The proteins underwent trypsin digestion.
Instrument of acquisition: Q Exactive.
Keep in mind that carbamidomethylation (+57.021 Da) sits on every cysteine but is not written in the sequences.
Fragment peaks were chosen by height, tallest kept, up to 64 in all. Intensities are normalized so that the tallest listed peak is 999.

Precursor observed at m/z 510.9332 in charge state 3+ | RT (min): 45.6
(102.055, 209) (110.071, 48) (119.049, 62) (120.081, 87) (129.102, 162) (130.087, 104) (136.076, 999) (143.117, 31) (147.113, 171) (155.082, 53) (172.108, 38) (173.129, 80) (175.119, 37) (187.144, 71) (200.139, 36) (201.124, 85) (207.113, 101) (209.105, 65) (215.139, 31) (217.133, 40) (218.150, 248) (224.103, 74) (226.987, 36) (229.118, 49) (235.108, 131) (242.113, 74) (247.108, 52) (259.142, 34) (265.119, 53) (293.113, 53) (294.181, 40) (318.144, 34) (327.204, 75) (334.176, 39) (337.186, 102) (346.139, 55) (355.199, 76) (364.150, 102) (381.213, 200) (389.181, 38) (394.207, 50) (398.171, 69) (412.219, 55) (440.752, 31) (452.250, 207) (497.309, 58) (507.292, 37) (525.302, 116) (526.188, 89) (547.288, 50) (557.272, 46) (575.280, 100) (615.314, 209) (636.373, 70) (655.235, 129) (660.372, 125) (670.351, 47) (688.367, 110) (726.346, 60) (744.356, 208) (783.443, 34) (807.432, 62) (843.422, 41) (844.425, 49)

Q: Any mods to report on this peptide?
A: No, there is none to report.

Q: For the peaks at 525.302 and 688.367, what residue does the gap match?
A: The two peaks differ by 163.065; this matches tyrosine (Y), residue mass 163.063.

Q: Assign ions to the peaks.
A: 136.08 (immonium Y), 218.15 (y2), 615.31 (y5), 102.06 (immonium E), 744.36 (y6), 452.25 (y4), 381.21 (y3), 147.11 (y1), 129.10 (y1-H2O), 235.11 (int. YA), 660.37 (a7), 525.30 (b6), 688.37 (b7), 130.09 (y1-NH3), 364.15 (int. EYA), 337.19 (b4-H2O), 207.11 (int. YA-CO), 575.28 (int. PGSIGY), 201.12 (y2-NH3), 355.20 (b4), 327.20 (a4), 242.11 (int. PGS), 224.10 (int. PGS-H2O), 398.17 (int. YAY), 726.35 (y6-H2O), 497.31 (a6), 412.22 (int. PGSIG), 346.14 (int. EYA-H2O), 293.11 (int. EY), 265.12 (int. EY-CO), 155.08 (int. PG), 229.12 (int. VE), 670.35 (b7-H2O), 843.42 (y7), 334.18 (int. IGY), 507.29 (b6-H2O), 200.14 (y2-H2O)

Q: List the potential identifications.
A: {"LPGSIGYVEYAYAK": "98%"}

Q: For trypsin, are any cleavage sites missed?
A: Missed sites: 0.